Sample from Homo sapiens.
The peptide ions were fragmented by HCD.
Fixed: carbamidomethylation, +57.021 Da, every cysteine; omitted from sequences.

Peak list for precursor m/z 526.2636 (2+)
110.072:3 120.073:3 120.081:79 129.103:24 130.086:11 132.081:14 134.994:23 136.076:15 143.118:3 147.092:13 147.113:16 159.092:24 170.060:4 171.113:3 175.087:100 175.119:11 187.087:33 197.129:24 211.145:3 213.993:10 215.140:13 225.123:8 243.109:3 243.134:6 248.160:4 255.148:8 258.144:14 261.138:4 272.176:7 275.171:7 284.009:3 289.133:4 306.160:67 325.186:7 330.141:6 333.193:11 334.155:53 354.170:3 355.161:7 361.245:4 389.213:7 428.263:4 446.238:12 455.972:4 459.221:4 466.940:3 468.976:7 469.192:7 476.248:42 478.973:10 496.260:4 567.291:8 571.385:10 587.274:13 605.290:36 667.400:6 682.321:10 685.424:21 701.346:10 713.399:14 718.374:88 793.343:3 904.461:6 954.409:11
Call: FWIESNQK - 0.99
Modified residues: none
Chemical formula: C49H70N12O14
Monoisotopic mass: 1050.5134 Da
Precursor error: -0.8 ppm
Explained intensity: 54%
Backbone bonds with an ion: 7 of 7
Protein: Cytochrome P450 4V2 (CYP4V2, Q6ZWL3)
Organism: Homo sapiens
Order taken from the database: none
Identified fragments: y1 +K 147.113, y2 +Q 275.171, y3 +N 389.213, y4 +S 476.248, y5 +E 605.290, y6 +I 718.374, y7 +W 904.461, b2 +FW 334.155, y1-H2O 129.103, y1-NH3 130.086, y2-NH3 258.144, y4-NH3 459.221, y5-H2O 587.274, y6-NH3 701.346, a2 306.160, int IE-CO 215.140, int IE-H2O 225.123, int NQ 243.109, int IE 243.134, int SNQ 330.141, imm(F) 120.081, imm(W) 159.092